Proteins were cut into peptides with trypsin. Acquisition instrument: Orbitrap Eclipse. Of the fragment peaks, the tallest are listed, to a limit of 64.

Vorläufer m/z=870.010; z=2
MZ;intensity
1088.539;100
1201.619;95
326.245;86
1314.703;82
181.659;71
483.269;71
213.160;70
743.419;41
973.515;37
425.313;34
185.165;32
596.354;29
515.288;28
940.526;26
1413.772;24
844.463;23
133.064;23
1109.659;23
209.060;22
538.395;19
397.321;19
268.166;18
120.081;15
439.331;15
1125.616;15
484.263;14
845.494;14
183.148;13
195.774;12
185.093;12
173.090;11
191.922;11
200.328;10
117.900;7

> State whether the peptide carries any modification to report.
Modifications to report: none.

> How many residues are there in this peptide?
It has 16 residues.

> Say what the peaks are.
y5 = 483.269, y6 = 596.354, y7 = 743.419, y8 = 844.463, y9 = 973.515, y10 = 1088.539, y11 = 1201.619, y12 = 1314.703, y13 = 1413.772, b2 = 213.160, b3 = 326.245, b4 = 425.313, b5 = 538.395, a2 = 185.165, LPG internal = 268.166, LVLL internal = 439.331, imm(F) = 120.081

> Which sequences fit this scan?
1. LVLVLLDETFLPGGPR | near certain, 99%

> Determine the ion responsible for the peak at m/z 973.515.
At m/z 973.515: y9, corresponding to the last 9 residues (ETFLPGGPR), charge 1+.

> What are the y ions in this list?
y5, y6, y7, y8, y9, y10, y11, y12 and y13.

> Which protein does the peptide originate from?
Alkyl hydroperoxide reductase Rv2159c (Rv2159c, O06218), residues 157 to 172.

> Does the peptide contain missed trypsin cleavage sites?
Count: 0.